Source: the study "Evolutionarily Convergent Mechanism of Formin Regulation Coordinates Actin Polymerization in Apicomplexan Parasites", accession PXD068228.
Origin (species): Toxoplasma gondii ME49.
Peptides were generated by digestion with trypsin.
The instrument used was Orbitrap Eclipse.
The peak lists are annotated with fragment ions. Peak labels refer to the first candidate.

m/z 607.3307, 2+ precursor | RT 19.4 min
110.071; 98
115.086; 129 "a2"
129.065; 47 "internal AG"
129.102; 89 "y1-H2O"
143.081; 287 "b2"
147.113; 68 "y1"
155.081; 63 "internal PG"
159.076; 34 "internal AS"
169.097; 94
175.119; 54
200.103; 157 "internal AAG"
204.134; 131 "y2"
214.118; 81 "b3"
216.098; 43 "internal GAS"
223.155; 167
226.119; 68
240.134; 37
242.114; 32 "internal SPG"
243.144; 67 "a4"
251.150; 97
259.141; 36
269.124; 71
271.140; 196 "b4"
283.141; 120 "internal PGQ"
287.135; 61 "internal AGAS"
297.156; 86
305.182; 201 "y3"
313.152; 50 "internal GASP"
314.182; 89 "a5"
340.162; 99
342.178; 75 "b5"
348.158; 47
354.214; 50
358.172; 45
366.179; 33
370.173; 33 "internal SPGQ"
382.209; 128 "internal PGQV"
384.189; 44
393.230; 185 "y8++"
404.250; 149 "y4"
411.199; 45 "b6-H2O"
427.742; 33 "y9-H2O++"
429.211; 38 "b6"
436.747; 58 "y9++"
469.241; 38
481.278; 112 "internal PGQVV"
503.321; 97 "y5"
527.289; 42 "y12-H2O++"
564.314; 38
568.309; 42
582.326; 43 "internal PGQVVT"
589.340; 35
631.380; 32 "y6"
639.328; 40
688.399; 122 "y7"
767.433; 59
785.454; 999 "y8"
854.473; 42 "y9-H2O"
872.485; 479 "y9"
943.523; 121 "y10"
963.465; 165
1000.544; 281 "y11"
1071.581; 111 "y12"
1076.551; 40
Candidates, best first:
1. AAAGASPGQVVTGK | near certain, 99%
Elemental formula: C51H88N16O18
Precursor mass error: +0.5 ppm
Intensity explained: 77%
Backbone bonds with an ion: 12 of 13
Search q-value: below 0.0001
From protein: Transmembrane protein (TGME49_220390, S8GRC7)
Position in protein: 244-257
Neutral mass: 1212.647 Da
Residues the ladder does not order: none